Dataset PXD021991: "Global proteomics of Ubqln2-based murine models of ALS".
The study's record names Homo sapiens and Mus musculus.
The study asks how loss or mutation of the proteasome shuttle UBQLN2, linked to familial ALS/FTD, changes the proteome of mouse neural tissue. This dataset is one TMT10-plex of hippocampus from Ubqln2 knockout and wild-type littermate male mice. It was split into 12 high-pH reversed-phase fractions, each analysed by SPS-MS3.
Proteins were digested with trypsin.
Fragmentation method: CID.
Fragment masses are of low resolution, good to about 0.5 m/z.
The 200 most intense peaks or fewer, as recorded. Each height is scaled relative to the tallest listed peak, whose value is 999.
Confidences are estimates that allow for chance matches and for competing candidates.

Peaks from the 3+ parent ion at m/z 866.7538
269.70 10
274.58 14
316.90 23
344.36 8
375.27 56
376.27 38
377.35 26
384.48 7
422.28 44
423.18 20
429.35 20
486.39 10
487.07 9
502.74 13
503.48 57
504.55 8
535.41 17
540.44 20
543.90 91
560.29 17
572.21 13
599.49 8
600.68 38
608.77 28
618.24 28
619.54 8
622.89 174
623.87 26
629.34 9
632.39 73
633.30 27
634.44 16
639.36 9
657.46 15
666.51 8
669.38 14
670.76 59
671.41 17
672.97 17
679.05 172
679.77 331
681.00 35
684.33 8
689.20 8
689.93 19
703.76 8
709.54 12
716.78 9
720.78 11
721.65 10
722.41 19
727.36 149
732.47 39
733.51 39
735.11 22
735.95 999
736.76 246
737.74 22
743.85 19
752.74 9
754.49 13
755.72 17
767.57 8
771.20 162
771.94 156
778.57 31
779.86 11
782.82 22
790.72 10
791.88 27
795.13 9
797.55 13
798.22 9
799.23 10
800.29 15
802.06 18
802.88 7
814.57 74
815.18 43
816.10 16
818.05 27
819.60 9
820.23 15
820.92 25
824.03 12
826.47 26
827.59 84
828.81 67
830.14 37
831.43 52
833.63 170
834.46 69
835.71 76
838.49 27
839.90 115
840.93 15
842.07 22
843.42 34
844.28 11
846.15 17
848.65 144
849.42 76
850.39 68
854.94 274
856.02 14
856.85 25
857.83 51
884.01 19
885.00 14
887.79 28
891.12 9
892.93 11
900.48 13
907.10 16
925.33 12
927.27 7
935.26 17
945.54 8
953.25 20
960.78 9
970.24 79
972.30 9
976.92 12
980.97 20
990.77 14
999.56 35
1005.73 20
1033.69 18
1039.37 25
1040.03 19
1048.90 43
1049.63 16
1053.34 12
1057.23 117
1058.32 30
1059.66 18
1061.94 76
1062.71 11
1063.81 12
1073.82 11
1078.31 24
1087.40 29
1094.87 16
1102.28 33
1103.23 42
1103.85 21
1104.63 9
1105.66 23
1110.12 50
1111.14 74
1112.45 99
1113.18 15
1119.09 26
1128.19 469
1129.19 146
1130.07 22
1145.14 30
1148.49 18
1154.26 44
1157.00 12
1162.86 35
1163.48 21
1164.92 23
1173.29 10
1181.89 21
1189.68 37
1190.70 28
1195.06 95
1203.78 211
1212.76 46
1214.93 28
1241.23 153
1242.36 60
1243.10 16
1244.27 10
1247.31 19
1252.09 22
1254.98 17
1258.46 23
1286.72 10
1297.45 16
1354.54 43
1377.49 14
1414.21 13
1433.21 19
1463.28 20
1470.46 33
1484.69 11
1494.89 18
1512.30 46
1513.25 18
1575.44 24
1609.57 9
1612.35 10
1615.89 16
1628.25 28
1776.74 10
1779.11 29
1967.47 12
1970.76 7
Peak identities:
618.24: y5
970.24: y8 +C[Trioxidation]SN
1057.23: y9 +S
1128.19: y10 +A
1241.23: y11 +I
1354.54: y12 +L
1061.94: y19++
632.39: b3 +[TMT6plex]-M[Oxidation]VR
843.42: b5 +PN
543.90: b7++ +QD
622.89: b9++ +GT
679.77: b10++ +L
735.95: b11++ +I
771.20: b12++ +A
1112.45: b18++
1162.86: b19++ +T
727.36: b11-NH3++ or b11-H2O++
1203.78: b20-H2O++ or b20-NH3++
633.30: b3 13C
844.28: b5 13C
1058.32: y9 13C
1129.19: y10 13C
1242.36: y11 13C
Candidate peptides:
#1 [TMT6plex]-M[Oxidation]VRPNQDGTLIASC[Trioxidation]SNDQTVR (fair, 75%)
Measured neutral mass: 2597.240 Da